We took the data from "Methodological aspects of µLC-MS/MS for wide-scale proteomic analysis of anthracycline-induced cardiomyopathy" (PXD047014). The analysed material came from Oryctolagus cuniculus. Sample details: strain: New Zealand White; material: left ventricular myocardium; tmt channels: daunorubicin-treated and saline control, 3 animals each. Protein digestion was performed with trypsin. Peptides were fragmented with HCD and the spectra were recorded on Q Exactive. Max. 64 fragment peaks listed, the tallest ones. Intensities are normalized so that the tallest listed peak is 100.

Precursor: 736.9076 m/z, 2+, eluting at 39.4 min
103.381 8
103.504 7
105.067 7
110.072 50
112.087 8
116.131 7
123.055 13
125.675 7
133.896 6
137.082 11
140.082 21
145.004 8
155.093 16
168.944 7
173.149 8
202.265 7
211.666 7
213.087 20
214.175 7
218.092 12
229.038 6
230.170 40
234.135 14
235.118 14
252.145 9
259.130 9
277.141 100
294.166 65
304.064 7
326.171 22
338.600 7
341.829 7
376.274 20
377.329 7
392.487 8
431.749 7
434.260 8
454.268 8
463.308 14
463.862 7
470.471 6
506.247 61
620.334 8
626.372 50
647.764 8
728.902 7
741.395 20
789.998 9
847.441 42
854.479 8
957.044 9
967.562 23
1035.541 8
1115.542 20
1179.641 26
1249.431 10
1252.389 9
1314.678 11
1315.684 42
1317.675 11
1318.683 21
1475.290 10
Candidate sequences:
#1 HRPDLIDYSK(+229.16) (0.99)
Formula: C63[13C]4H106N17[15N]O19
Monoisotopic mass: 1471.7986 Da
Cleavages seen: 7 of 9
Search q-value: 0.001
Residues whose order the peaks leave open: H1-R2, P3-D4
Fragment assignments: {"Imm-H": 110.072, "Imm-R-NH3": 112.087, "internal-PD": 213.087, "cleaved tag": 230.170, "b2-NH3": 277.141, "b2": 294.166, "internal-PDL": 326.171, "y1": 376.274, "y2": 463.308, "b4": 506.247, "y3": 626.372, "y4": 741.395, "b7": 847.441, "y5": 854.479, "y6": 967.562, "y8": 1179.641}